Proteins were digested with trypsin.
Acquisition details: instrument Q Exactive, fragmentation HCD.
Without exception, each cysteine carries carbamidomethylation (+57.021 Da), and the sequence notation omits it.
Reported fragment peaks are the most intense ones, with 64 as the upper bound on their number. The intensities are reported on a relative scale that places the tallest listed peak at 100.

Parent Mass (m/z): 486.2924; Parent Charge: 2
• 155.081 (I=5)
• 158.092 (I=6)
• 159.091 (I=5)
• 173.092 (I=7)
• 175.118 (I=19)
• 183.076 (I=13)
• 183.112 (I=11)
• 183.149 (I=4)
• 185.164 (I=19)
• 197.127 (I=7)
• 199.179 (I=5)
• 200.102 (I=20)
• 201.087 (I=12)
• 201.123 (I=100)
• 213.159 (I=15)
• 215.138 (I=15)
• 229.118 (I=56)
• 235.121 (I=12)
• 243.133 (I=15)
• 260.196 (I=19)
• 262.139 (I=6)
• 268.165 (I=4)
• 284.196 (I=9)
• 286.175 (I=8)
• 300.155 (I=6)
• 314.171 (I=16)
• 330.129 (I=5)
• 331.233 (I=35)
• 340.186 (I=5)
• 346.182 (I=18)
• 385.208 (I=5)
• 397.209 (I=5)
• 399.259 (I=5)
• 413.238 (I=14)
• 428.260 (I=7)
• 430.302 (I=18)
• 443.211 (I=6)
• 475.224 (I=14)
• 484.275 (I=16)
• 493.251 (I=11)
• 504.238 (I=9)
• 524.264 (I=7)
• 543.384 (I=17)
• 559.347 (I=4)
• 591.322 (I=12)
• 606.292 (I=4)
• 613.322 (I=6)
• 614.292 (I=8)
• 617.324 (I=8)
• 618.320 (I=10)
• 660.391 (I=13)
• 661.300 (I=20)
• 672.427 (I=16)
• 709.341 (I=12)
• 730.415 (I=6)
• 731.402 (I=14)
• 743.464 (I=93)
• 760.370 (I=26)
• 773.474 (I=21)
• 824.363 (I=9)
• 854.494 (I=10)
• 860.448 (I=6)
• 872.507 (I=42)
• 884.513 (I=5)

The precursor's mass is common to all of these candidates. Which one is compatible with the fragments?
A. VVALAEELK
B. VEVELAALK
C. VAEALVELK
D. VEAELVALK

Answer: D
b and y ion matches: 2 for A, 5 for B, 5 for C and 9 for D.

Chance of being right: 0.99
Fragment annotation:
173.09: internal EA-CO
183.08: internal EA-H2O
185.16: internal LV-CO
201.09: internal EA
201.12: a2
213.16: internal LV
215.14: internal EL-CO
229.12: b2
243.13: internal EL
260.20: y2
284.20: internal LVA
300.16: b3
314.17: internal AEL
330.13: internal EAE
331.23: y3
413.24: internal AELV
430.30: y4
443.21: internal EAEL
543.38: y5
672.43: y6
743.46: y7
854.49: y8-H2O
872.51: y8